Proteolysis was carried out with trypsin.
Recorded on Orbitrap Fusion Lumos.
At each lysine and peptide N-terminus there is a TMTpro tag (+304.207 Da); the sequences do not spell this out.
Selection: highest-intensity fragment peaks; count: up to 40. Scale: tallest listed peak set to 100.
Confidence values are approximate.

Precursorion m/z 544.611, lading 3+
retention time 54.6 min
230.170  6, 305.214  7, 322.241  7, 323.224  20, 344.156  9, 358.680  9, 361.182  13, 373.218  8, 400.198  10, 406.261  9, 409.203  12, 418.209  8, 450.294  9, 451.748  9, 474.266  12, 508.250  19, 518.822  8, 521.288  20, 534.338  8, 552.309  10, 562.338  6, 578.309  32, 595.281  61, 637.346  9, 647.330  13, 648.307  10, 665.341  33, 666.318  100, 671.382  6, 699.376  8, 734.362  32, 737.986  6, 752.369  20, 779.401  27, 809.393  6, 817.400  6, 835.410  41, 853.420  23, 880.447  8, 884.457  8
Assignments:
y3: 361.18
y4: 508.25
y5: 595.28
y6: 666.32
y7: 779.40
y8: 880.45
b1: 406.26
b2: 521.29
b3: 578.31
b4: 665.34
b5: 752.37
b6: 853.42
y3-NH3: 344.16
y6-H2O: 648.31
b4-H2O: 647.33
b5-H2O: 734.36
b6-H2O: 835.41
a4: 637.35
whole tag: 305.21
Matches:
#1 TDGSSTLASFGER, 99%
Modified residues: only the fixed ones
Theoretical neutral mass: 1630.8123 Da
Cleavages seen: 10 of 12
Observed mass: 1630.811 Da